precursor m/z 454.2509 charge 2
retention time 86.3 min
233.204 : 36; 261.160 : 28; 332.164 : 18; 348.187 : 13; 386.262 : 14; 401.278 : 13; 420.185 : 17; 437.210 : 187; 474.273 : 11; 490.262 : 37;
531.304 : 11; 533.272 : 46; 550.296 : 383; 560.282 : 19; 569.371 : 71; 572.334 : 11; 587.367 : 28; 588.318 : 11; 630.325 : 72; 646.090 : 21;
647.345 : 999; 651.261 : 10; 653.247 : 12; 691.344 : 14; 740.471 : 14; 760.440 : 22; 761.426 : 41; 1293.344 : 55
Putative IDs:
1) FLPLFDR (prob. 0.80)
2) another sequence or form (prob. 0.20)
Labelled peaks:
233.204 : 36 "?"; 261.160 : 28 "b2"; 332.164 : 18 "?"; 348.187 : 13 "?"; 386.262 : 14 "?"; 401.278 : 13 "?"; 420.185 : 17 "y3-NH3"; 437.210 : 187 "y3"; 474.273 : 11 "?"; 490.262 : 37 "?";
531.304 : 11 "?"; 533.272 : 46 "y4-NH3"; 550.296 : 383 "y4"; 560.282 : 19 "?"; 569.371 : 71 "?"; 572.334 : 11 "?"; 587.367 : 28 "?"; 588.318 : 11 "?"; 630.325 : 72 "y5-NH3"; 646.090 : 21 "?";
647.345 : 999 "y5"; 651.261 : 10 "?"; 653.247 : 12 "?"; 691.344 : 14 "?"; 740.471 : 14 "?"; 760.440 : 22 "y6"; 761.426 : 41 "?"; 1293.344 : 55 "?"

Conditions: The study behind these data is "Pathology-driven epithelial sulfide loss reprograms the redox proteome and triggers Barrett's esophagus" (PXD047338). The origin of the sample is Homo sapiens. Experimental condition: material: esophageal biopsy. The proteins were cleaved with trypsin. Which instrument? timsTOF Pro 2.